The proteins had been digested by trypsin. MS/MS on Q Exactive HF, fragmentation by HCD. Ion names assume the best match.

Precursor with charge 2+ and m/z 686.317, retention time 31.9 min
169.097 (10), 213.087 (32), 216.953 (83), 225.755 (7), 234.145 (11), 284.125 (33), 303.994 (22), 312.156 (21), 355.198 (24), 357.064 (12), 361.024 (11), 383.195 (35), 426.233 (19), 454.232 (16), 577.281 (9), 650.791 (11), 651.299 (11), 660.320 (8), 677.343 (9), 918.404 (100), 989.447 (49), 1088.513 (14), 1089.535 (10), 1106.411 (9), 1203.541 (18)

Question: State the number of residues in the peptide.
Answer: It has 13 residues.

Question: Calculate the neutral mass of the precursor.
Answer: (m/z − 1.00728) × 2 = 1370.619 Da.

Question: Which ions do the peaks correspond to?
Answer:
  234.145 y2 +SK
  577.281 y5 +VDE
  918.404 y8 +PED
  989.447 y9 +A
  1088.513 y10 +V
  1203.541 y11 +D
  650.791 y12++ +P
  169.097 b2 +AP
  284.125 b3 +D
  383.195 b4 +V
  454.232 b5 +A
  355.198 a4
  426.233 a5
  213.087 internal PD
  312.156 internal PDV

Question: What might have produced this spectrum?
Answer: {"APDVAPEDVDESK": "near certain"}

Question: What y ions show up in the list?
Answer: y2, y5, y8, y9, y10, y11 and y12.

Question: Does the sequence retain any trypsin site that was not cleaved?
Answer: No missed cleavages.